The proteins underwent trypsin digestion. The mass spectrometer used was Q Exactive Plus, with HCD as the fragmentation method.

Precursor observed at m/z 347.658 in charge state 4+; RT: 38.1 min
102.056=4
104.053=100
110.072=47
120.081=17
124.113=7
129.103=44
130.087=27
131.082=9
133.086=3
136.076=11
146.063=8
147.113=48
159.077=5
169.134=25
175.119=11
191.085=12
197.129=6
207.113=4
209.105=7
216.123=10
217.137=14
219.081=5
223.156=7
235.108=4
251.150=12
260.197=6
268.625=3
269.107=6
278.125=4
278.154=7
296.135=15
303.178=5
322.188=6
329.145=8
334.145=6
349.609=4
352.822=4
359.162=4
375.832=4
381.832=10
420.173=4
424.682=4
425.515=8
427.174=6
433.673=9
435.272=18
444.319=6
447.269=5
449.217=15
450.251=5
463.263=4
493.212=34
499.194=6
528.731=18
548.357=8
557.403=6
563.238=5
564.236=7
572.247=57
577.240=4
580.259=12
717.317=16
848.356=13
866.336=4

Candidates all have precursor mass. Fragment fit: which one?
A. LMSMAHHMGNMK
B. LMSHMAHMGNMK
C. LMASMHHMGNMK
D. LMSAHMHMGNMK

Candidate D, LMSAHMHMGNMK. Matched b and y ions per candidate: 11 for A, 11 for B, 11 for C and 15 for D.

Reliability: near certain
Fragment annotation: 147.113 y1, 278.154 y2, 449.217 y4, 580.259 y5, 717.317 y6, 359.162 y6++, 848.356 y7, 424.682 y7++, 493.212 y8++, 329.145 y8+++, 528.731 y9++, 352.822 y9+++, 572.247 y10++, 381.832 y10+++, 425.515 y11+++, 129.103 y1-H2O, 130.087 y1-NH3, 217.137 a2, 131.082 int SA-CO, 159.077 int SA, 191.085 int MS-CO, 209.105 int AH, 219.081 int MS, 269.107 int HM, 278.125 int SAH-H2O, 296.135 int SAH, 427.174 int MSAH, 104.053 Imm-M, 110.072 Imm-H